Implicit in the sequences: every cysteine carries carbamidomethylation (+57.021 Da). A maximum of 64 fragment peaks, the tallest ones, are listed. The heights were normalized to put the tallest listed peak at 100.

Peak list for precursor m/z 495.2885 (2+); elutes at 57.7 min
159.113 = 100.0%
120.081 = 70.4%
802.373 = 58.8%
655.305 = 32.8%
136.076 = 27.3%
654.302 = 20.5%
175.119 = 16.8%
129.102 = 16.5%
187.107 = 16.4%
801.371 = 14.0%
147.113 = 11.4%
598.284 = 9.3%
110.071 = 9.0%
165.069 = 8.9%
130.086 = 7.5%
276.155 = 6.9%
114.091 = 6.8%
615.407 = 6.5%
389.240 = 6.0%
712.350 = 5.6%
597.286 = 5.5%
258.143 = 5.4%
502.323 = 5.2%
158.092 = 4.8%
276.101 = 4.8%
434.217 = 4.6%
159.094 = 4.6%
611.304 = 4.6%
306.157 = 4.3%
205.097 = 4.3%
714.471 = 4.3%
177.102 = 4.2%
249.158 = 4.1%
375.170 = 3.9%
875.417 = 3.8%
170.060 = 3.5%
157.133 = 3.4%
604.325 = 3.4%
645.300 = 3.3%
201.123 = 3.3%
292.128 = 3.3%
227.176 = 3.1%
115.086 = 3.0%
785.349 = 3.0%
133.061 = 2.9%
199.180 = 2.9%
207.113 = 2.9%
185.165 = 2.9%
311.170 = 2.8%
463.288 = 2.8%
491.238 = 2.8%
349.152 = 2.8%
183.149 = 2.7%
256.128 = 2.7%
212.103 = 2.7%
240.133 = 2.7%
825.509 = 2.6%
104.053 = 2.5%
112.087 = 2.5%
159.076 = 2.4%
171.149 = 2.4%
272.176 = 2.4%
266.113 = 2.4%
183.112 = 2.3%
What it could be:
#1 M[+15.9949]QVILLEK [0.90]
Calculated mass: 988.5627 Da
Precursor error: -0.3 ppm
Matched intensity: 15%
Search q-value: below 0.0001
From protein: Large ribosomal subunit protein bL9 (rplI, Q1LLX1)
Species: Cupriavidus metallidurans
Neutral mass: 988.562 Da
Peak annotations:
| m/z | ion |
|---|---|
| 104.053 | imm. M |
| 129.102 | y1-H2O |
| 130.086 | y1-NH3 |
| 147.113 | y1 |
| 212.103 | b2-CH4SO |
| 258.143 | y2-H2O |
| 276.101 | b2 |
| 276.155 | y2 |
| 311.170 | b3-CH4SO |
| 375.170 | b3 |
| 389.240 | y3 |
| 463.288 | precursor-CH4SO 2+ |
| 502.323 | y4 |
| 615.407 | y5 |
| 714.471 | y6 |
| 825.509 | y7-NH3 |

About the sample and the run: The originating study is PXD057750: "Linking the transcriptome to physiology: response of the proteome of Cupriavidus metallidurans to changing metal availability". Sample organism: Cupriavidus metallidurans CH34. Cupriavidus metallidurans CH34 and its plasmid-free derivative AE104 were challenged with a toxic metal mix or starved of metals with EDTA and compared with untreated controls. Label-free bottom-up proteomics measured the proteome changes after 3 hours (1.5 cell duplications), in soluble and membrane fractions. Experimental condition: medium: Tris-buffered mineral salt medium with sodium gluconate. Proteolytic enzyme: trypsin. Setup: Orbitrap Exploris 480, HCD.